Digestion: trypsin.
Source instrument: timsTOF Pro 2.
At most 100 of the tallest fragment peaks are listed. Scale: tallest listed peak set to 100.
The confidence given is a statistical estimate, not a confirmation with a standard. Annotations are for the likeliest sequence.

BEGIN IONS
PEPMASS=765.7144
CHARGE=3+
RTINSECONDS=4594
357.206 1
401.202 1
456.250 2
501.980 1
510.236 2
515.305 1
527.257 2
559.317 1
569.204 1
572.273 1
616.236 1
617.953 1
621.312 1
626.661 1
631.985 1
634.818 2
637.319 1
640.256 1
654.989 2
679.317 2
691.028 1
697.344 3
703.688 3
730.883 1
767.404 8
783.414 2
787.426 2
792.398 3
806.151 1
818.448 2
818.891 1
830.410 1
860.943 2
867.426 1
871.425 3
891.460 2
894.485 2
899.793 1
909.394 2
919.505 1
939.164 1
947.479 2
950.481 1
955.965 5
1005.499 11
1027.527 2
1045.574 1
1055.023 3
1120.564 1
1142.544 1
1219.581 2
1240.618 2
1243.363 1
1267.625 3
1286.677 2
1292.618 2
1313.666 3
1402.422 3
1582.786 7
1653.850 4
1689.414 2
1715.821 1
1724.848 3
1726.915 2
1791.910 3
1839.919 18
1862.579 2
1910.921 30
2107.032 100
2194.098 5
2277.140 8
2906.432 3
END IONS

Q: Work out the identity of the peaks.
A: y6 at 783.41 | y10 at 1240.62 | y13 at 1582.79 | y14 at 1653.85 | y15 at 1724.85 | y16 at 1839.92 | y17 at 1910.92 | y17 2+ at 955.97 | y18 2+ at 1005.50 | y19 at 2107.03 | y20 at 2194.10 | b5 at 456.25 | y7-NH3 at 894.49 | y14-NH3 2+ at 818.89

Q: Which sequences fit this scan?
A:
#1 TSPVADAAGWVDVDKETLQHR	0.99

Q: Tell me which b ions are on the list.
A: b5.

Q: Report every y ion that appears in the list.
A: y6, y10, y13, y14, y15, y16, y17, y18, y19 and y20.